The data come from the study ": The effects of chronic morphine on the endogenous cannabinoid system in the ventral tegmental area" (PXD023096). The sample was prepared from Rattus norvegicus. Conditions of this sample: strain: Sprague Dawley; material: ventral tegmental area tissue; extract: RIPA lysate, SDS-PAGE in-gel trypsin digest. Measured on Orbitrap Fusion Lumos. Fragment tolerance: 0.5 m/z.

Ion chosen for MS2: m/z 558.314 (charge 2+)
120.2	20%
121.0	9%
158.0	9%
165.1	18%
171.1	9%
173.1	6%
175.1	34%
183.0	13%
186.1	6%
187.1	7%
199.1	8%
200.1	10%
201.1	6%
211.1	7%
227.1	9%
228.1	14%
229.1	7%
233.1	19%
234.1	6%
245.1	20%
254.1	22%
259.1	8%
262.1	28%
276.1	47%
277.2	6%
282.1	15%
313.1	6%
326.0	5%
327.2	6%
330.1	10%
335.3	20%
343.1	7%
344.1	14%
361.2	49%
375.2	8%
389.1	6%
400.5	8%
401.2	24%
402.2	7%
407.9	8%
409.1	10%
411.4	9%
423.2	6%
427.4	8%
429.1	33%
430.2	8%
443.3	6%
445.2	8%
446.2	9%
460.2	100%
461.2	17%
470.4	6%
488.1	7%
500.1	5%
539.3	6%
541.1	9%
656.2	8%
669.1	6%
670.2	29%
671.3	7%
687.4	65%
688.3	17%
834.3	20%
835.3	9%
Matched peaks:
158.0,y1-NH3
175.1,y1
245.1,y2-NH3
254.1,a3
262.1,y2
282.1,b3
335.3,y6-H2O 2+
343.1,y3-H2O
344.1,y3-NH3 or y6 2+
361.2,y3
401.2,a4
429.1,b4
430.2,b4 13C
443.3,y4-NH3
460.2,y4
461.2,y4 13C
539.3,b5-H2O
656.2,b6
687.4,y6
688.3,y6 13C
834.3,y7
835.3,y7 13C
Best candidate: [-17.0265]-QGIFQVVVSR, probability 0.99
Modified residues: ammonia loss on the N-terminus; Molecular formula: C51H82N14O14; Monoisotopic mass: 1114.6135 Da; Matched intensity: 56%; Bond coverage: 6 of 9; Source protein: Sideroflexin-3 (Sfxn3, Q9JHY2); Residues: 223-232; Measured neutral mass: 1114.613 Da